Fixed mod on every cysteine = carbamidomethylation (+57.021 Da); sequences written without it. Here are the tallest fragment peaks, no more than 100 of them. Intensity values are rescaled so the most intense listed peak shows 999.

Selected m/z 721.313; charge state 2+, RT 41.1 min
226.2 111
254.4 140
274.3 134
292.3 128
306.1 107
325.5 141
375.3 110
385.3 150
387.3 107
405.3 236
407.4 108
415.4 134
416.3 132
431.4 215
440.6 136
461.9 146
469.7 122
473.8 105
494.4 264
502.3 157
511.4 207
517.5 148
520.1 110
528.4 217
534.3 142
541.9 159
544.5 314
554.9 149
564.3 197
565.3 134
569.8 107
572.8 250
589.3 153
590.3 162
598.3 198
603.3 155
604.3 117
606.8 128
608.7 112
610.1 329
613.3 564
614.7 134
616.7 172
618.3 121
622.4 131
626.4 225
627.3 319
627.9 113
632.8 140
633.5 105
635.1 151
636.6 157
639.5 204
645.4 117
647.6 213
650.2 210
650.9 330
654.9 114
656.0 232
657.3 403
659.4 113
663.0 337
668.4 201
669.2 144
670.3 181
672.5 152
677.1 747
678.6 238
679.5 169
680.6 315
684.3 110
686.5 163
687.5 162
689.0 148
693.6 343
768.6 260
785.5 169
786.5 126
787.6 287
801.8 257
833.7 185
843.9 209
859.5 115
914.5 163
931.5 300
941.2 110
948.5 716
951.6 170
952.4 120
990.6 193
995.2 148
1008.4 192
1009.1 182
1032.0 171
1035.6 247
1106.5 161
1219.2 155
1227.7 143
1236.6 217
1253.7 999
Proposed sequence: ANNLDQEYSAM(ox)VA
How sure: very strong, 99%
Competing matches: n/a
Calculated monoisotopic mass: 1440.6191 Da
Explained intensity: 21%
Organism: Drosophila melanogaster
Precursor neutral mass: 1440.611 Da
Residues whose order the peaks leave open: A1-D5, V12-A13
Fragment assignments: y4 at 407.4 | y5 at 494.4 | b5-NH3 at 511.4 | b5 at 528.4 | y6 at 657.3 | b7 at 785.5 | y7 at 786.5 | y8 at 914.5 | b8-NH3 at 931.5 | b8 at 948.5 | b9 at 1035.6 | b10 at 1106.5 | b11-NH3 at 1236.6 | b11 at 1253.7

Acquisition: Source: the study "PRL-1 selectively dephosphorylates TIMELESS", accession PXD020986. The sample comes from Drosophila melanogaster. Sample conditions: strain: S2; material: cells, immunoprecipitated gel band. Protease: trypsin. Instrument used: LTQ Orbitrap Elite. Fragmentation used: CID. Fragment masses are of low resolution, good to about 0.5 m/z.